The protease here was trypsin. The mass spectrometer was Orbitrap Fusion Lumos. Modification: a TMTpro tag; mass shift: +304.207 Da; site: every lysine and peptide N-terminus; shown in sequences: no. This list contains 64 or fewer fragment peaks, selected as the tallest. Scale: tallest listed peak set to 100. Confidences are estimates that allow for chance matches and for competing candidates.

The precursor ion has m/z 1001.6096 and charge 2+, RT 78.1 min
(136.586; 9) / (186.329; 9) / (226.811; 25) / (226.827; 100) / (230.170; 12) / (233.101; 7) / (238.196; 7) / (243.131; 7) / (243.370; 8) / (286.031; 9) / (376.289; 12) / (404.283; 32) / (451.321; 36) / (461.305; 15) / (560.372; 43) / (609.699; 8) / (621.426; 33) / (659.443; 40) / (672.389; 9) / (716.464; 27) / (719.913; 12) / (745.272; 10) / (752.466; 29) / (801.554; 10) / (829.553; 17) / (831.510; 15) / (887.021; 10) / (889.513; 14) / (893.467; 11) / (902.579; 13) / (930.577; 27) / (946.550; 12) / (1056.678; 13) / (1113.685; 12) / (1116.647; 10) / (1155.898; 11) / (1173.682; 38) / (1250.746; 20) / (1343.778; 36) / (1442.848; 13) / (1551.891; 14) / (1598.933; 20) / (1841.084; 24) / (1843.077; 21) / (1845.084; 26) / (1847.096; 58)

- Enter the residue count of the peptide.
  15 amino acid residues.

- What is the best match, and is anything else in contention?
  VGVVGIGGLGHMGIK
Conf.: 0.99
Alternative assignments: n/a

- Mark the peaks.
  376.289 (a_1); 404.283 (b_1); 451.321 (y_1); 461.305 (b_2); 560.372 (b_3); 621.426 (y_3); 659.443 (b_4); 672.389 (y_11^2); 716.464 (b_5); 719.913 (b_13^2); 752.466 (y_4); 801.554 (a_6); 829.553 (b_6); 889.513 (y_5); 946.550 (y_6); 1056.678 (b_9); 1113.685 (b_10); 1116.647 (y_8); 1173.682 (y_9); 1250.746 (b_11); 1343.778 (y_11); 1442.848 (y_12); 1551.891 (b_14); 1598.933 (y_14)

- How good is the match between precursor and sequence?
  The m/z calculates to 1001.6100, so the error is -0.4 ppm.